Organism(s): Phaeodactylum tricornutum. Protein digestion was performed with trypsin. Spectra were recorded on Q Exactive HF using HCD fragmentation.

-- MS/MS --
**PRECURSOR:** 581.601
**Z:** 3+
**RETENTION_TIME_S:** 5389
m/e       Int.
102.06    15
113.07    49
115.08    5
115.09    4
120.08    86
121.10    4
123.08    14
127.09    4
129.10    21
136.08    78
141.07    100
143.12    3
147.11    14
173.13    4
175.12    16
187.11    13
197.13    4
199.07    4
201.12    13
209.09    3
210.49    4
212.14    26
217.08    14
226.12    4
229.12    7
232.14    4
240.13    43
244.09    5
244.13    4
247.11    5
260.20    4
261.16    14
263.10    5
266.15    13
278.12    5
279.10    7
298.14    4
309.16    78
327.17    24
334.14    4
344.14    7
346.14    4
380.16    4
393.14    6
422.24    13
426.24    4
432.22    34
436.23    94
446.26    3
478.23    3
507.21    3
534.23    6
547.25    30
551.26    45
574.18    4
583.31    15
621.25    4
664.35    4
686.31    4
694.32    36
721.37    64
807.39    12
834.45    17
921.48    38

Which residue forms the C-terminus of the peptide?
Lysine, written K.

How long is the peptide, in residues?
Residues: 16.

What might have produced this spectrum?
GGYDLDVSELFDGNNK
Probability: 99%

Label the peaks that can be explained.
102.06 immonium E
120.08 immonium F
129.10 y1-H2O+
136.08 immonium Y
147.11 y1+
244.13 y2-NH3+
261.16 y2+
278.12 b3+
344.14 int. DLD
393.14 b4+
432.22 y4+
507.21 int. YDLD
547.25 y5+
621.25 b6+
694.32 y6+
807.39 y7+

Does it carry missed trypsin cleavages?
None.